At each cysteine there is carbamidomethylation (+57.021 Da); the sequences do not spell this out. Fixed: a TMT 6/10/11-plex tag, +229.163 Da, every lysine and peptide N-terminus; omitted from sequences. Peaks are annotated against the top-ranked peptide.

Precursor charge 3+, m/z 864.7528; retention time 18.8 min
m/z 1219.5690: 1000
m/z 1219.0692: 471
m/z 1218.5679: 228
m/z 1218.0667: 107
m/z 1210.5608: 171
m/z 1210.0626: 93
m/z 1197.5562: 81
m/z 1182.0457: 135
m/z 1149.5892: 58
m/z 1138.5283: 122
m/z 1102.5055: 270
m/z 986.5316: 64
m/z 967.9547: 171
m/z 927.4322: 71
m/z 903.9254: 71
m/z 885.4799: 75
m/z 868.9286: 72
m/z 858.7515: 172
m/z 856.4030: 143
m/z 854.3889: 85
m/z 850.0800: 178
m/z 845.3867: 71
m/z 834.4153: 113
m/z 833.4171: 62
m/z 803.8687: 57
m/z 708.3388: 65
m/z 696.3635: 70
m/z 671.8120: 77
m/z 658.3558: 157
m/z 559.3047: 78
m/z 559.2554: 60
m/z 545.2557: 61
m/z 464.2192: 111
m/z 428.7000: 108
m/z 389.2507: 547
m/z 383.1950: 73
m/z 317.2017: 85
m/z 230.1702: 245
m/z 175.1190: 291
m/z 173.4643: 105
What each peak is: nothing assigned
Possible identities: none found
Observed mass: 2591.237 Da

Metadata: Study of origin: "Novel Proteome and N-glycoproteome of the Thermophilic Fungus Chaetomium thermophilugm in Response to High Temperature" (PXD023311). Derived from Thermochaetoides thermophila. Sample conditions: strain: CGMCC 3.17990; material: mycelium; medium: CCM medium; time: 3 days growth; temperature: 30, 50 and 55 °C mixed in one TMT set; fraction: 4. Digestion protease: trypsin. Instrument: Q Exactive Plus (fragmentation by HCD).